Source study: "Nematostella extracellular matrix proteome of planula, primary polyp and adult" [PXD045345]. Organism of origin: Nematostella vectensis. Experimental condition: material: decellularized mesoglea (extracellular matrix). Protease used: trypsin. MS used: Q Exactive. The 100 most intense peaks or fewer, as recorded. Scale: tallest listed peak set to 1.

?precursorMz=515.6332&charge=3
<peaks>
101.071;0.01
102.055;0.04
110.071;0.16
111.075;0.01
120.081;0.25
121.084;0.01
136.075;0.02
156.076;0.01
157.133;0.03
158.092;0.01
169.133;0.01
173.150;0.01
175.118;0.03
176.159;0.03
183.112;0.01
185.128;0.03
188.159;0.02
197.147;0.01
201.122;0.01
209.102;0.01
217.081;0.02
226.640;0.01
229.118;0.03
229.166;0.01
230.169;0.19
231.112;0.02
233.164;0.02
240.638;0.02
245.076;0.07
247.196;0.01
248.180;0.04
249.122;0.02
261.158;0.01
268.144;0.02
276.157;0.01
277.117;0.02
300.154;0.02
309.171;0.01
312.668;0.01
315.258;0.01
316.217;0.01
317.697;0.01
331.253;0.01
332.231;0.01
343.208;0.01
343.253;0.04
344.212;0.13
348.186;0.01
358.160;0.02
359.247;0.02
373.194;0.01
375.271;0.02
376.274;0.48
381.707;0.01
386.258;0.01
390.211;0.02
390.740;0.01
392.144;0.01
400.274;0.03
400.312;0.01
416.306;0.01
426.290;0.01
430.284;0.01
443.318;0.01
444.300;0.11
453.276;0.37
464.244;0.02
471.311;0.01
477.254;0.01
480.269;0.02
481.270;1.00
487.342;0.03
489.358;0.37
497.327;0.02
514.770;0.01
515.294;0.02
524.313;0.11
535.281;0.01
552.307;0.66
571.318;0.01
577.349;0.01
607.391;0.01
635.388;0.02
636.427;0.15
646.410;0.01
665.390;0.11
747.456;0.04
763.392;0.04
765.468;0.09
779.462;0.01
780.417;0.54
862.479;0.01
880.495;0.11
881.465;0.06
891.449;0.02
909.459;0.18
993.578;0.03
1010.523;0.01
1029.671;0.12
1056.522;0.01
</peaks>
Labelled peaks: 376.27 (y1), 489.36 (y2), 636.43 (y3), 765.47 (y4), 880.50 (y5), 993.58 (y6), 344.21 (b1), 481.27 (b2), 552.31 (b3), 665.39 (b4), 780.42 (b5), 909.46 (b6), 1056.52 (b7), 359.25 (y1-NH3), 747.46 (y4-H2O), 862.48 (y5-H2O), 464.24 (b2-NH3), 535.28 (b3-NH3), 268.14 (b3-NH3++), 763.39 (b5-NH3), 381.71 (b5-H2O++), 891.45 (b6-H2O), 316.22 (a1), 453.28 (a2), 524.31 (a3), 881.47 (a6), 157.13 (internal AL-CO), 185.13 (internal AL), 201.12 (internal LD-CO), 209.10 (internal HA), 217.08 (internal DE-CO), 229.12 (internal LD), 233.16 (internal FL-CO), 245.08 (internal DE), 249.12 (internal EF-CO), 261.16 (internal FL), 277.12 (internal EF), 300.15 (internal ALD), 358.16 (internal LDE), 392.14 (internal DEF), 102.06 (imm(E)), 110.07 (imm(H)), 120.08 (imm(F)), 230.17 (tag ion), 111.08 (imm(H) M+1), 121.08 (imm(F) M+1)
Hits:
#1 (tmt)-NHALDEFLK(tmt), 99%
Modified residues: a TMT 6/10/11-plex tag on the N-terminus and a TMT 6/10/11-plex tag on K9
Precursor mass error: +0.9 ppm
Matched intensity: 86%
Bond coverage: 8 of 8
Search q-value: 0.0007
Measured neutral mass: 1543.878 Da
Residues whose order the peaks leave open: none